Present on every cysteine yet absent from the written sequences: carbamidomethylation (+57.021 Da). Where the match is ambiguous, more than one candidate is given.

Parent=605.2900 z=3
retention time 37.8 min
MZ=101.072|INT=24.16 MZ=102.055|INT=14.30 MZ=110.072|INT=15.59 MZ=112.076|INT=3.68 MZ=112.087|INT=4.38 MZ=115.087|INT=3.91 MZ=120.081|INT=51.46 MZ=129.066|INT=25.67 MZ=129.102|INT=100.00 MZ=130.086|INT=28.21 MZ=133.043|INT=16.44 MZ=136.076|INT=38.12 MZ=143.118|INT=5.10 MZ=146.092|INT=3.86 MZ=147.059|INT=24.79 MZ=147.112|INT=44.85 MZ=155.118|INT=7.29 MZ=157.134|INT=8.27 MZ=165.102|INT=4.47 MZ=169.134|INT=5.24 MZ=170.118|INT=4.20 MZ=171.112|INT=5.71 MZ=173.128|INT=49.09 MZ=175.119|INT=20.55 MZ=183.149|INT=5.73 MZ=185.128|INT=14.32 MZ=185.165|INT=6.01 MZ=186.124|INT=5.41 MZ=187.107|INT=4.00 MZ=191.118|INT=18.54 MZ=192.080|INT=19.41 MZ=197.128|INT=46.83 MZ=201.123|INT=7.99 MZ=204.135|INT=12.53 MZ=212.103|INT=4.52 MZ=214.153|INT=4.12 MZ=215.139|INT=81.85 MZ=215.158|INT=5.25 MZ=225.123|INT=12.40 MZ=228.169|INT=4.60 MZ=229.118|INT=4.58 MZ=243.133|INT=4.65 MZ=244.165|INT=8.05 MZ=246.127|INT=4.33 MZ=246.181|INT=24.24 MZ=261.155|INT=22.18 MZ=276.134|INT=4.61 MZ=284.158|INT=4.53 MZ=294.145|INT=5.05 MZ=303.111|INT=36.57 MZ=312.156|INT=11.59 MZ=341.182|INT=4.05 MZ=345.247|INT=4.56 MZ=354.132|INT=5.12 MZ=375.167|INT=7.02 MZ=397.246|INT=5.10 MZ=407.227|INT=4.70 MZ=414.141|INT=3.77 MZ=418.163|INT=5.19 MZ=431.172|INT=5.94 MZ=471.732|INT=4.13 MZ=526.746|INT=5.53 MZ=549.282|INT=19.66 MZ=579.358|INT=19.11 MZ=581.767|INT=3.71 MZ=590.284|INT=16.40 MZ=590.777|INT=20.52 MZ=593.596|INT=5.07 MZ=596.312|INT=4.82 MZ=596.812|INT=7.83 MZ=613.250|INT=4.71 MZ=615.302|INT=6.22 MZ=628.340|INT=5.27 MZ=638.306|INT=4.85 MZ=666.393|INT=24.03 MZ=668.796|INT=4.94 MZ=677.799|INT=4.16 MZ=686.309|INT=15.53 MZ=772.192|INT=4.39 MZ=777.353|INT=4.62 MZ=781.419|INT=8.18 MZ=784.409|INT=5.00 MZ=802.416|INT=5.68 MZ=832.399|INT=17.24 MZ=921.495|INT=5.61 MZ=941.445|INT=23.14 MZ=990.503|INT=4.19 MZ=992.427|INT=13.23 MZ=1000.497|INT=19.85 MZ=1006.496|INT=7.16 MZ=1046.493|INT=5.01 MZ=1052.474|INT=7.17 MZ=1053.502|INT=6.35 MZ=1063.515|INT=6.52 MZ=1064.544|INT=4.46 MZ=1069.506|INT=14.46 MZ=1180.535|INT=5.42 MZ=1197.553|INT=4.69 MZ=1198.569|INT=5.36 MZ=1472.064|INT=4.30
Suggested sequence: [Carbamyl]-EISIMQQCDSPHVVK [high]
Modified residues: carbamylation on the N-terminus
Theoretical neutral mass: 1812.8499 Da
Precursor error: -0.9 ppm
Bond coverage: 9 of 14
Precursor neutral mass: 1812.848 Da
Order not shown by the fragments: E1-M5, P11-H12
Peak identities: 129.102 y1-H2O, 173.128 y3²⁺, 147.112 y1, 130.086 y1-NH3, 246.181 y2, 101.072 immonium Q, 666.393 y6, 941.445 y8, 590.777 y10-NH3²⁺, 579.358 y5, 133.043 immonium C(cam), 590.284 y10-H2O²⁺, 110.072 immonium H, 1069.506 y9, 102.055 immonium E, 781.419 y7, 1052.474 y9-NH3, 526.746 y9-NH3²⁺, 1180.535 y10-NH3, 1197.553 y10, 228.169 y2-H2O, 345.247 y3

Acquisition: Taxonomy: Homo sapiens. Sample conditions: material: peripheral blood mononuclear cells; treatment: inflammatory stimulation plus dexamethasone; extract: cytoplasmic proteins. Enzyme: trypsin. Fragmentation: HCD.